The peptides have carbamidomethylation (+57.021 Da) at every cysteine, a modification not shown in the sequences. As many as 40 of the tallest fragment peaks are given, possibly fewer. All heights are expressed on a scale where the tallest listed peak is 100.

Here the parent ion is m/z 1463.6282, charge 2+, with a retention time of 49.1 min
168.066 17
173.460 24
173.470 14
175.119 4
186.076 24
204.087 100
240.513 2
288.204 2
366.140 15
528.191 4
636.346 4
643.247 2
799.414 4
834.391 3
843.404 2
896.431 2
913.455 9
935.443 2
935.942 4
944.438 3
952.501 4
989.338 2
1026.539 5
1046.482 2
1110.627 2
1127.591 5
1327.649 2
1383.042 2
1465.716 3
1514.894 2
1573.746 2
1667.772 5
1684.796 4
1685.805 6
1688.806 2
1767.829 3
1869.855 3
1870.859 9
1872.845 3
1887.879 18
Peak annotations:
175.119	y1
288.204	y2
636.346	y5
799.414	y6
913.455	y7
1026.539	y8
1127.591	y9
896.431	y7-NH3
168.066	oxonium HexNAc-2H2O
186.076	oxonium HexNAc-H2O
204.087	oxonium HexNAc
366.140	oxonium HexHexNAc
528.191	oxonium Hex2HexNAc
944.438	Y1^2
1684.796	Y0
1887.879	Y1
1685.805	Y0+i
Best candidate: QADNETINYSNFLR plus an N-glycan near 1241 Da; its composition is open (fairly high, 90%)

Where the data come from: Sample conditions: organism: mouse gut microbiome with Escherichia coli spike-in; material: feces peptides spiked with E. coli peptides; treatment: 13C-labeled E. coli peptide spike-in; dose: 2 atom% 13C. Cleaved with trypsin. Peptides were fragmented with HCD and the spectra were recorded on Orbitrap Fusion.